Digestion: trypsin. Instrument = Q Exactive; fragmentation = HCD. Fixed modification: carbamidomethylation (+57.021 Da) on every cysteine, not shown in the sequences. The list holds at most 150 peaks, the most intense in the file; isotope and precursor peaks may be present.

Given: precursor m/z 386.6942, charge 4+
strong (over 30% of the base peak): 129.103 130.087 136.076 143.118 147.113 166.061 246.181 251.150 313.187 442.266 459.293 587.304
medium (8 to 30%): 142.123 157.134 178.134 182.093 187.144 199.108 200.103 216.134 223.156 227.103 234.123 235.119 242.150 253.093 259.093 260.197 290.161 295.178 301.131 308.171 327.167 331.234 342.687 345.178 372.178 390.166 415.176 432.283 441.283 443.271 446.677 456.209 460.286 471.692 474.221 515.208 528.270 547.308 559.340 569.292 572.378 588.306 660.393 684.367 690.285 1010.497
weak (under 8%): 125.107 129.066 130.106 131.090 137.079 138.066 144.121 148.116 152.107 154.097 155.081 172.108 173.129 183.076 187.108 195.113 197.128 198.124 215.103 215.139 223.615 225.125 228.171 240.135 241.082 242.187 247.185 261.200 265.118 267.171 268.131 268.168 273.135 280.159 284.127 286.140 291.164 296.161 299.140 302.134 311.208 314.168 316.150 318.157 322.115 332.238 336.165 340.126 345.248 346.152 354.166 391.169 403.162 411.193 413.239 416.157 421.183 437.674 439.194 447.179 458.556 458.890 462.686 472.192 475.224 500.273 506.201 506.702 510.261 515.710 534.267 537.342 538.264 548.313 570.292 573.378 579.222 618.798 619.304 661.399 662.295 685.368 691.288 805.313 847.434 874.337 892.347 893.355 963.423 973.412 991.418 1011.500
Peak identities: y1-H2O = 129.10, y1 = 147.11, y1-NH3 = 130.09, a2 = 143.12, immonium Y = 136.08, y2 = 246.18, b3-H2O = 290.16, b3 = 308.17, y5 = 547.31, y6 = 684.37, internal PEY = 390.17, internal PEYYH = 690.29, y4 = 432.28, y6 2+ = 342.69, y8 = 1010.50, internal HDSV = 439.19, internal PEYYHD = 805.31, y1-H2O M+1 = 130.11, internal DSV = 302.13, y7 = 847.43, y10 2+ = 618.80, y3 = 345.25, y11 3+ = 458.56, internal PEY M+1 = 391.17, immonium Y M+1 = 137.08, y8 M+1 = 1011.50, internal HDS = 340.13, b5 = 534.27, b3-H2O M+1 = 291.16, internal YHD = 416.16, y1 M+1 = 148.12, y2-H2O = 228.17, a2 M+1 = 144.12, internal PEYYH M+1 = 691.29, y6 M+1 = 685.37, y5 M+1 = 548.31, y1-NH3 M+1 = 131.09, internal YYHD = 579.22, y2 M+1 = 247.19, y10 2+ M+1 = 619.30, y11 3+ M+1 = 458.89, internal HDS-H2O = 322.12, y3 2+ = 173.13
Possible peptides:
1. GIHPEYYHDSVVK | 99%
Modifications: none | Formula: C71H102N18O21 | Monoisotopic mass: 1542.7467 Da | Error: +0.6 ppm | Share of listed intensity explained: 39% | Order not fixed by the main ion series: G1-I2, P4-E5